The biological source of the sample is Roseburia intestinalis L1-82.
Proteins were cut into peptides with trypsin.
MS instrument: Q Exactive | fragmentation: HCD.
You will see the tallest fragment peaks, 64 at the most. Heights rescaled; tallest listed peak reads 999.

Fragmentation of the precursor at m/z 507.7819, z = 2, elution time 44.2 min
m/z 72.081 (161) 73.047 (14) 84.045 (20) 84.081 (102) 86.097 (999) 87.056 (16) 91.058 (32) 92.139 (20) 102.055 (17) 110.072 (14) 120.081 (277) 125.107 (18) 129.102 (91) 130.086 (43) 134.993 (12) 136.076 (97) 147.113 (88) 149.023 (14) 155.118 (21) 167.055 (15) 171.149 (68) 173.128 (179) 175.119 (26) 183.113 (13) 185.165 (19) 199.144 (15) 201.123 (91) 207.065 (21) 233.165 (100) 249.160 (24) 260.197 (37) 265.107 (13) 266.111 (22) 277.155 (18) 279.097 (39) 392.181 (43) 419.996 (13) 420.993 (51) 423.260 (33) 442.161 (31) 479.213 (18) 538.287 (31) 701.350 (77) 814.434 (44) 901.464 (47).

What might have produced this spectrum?
LSIYDYLK (prob. 99%)

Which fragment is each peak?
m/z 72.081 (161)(unknown) 73.047 (14)(unknown) 84.045 (20)(unknown) 84.081 (102)(K-NH3 immonium) 86.097 (999)(L/I immonium) 87.056 (16)(unknown) 91.058 (32)(unknown) 92.139 (20)(unknown) 102.055 (17)(unknown) 110.072 (14)(unknown) 120.081 (277)(unknown) 125.107 (18)(unknown) 129.102 (91)(y1-H2O) 130.086 (43)(y1-NH3) 134.993 (12)(unknown) 136.076 (97)(Y immonium) 147.113 (88)(y1) 149.023 (14)(unknown) 155.118 (21)(unknown) 167.055 (15)(unknown) 171.149 (68)(unknown) 173.128 (179)(a2) 175.119 (26)(unknown) 183.113 (13)(b2-H2O) 185.165 (19)(unknown) 199.144 (15)(unknown) 201.123 (91)(b2) 207.065 (21)(unknown) 233.165 (100)(unknown) 249.160 (24)(int. IY-CO) 260.197 (37)(y2) 265.107 (13)(unknown) 266.111 (22)(unknown) 277.155 (18)(int. IY) 279.097 (39)(int. YD) 392.181 (43)(int. IYD) 419.996 (13)(unknown) 420.993 (51)(unknown) 423.260 (33)(y3) 442.161 (31)(int. YDY) 479.213 (18)(int. SIYD) 538.287 (31)(y4) 701.350 (77)(y5) 814.434 (44)(y6) 901.464 (47)(y7).